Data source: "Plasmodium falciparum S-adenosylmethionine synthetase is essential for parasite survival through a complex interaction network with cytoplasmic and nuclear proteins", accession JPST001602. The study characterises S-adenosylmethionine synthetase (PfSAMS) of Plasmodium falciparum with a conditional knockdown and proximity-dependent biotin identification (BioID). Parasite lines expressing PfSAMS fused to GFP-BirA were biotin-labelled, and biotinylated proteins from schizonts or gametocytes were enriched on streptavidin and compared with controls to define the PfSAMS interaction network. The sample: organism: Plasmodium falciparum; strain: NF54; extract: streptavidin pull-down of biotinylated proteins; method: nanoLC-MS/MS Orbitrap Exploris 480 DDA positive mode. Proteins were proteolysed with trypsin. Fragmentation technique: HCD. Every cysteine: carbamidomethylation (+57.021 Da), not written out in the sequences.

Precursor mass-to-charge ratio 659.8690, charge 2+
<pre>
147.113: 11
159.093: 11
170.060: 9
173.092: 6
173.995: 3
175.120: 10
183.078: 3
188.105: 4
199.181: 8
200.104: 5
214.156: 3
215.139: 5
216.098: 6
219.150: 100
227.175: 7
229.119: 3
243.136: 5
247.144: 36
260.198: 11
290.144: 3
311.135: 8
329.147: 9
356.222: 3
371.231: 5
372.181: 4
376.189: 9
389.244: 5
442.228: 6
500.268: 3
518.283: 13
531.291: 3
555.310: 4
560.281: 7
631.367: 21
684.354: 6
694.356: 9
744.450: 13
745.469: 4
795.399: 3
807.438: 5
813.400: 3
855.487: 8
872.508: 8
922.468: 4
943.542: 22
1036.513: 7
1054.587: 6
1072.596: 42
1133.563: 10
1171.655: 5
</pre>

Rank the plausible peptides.
FVEAQILEELK [0.99]

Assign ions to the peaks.
147.113 [y1+], 260.198 [y2+], 389.244 [y3+], 518.283 [y4+], 631.367 [y5+], 744.450 [y6+], 872.508 [y7+], 943.542 [y8+], 1072.596 [y9+], 1171.655 [y10+], 247.144 [b2+], 376.189 [b3+], 371.231 [y3-H2O+], 500.268 [y4-H2O+], 855.487 [y7-NH3+], 1054.587 [y9-H2O+], 219.150 [a2+], 199.181 [internal-IL-CO], 200.104 [internal-AQ], 215.139 [internal-LE-CO], 227.175 [internal-IL], 229.119 [internal-VE], 243.136 [internal-LE], 311.135 [internal-EAQ-H2O], 329.147 [internal-EAQ], 356.222 [internal-ILE], 442.228 [internal-EAQI]

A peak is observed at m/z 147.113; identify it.
The peak at m/z 147.113 comes from y1+, that is, the last residue (K), charge 1+.

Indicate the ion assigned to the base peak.
The signal at m/z 219.150 corresponds to a2+, namely the first 2 residues (FV), charge 1+, minus CO.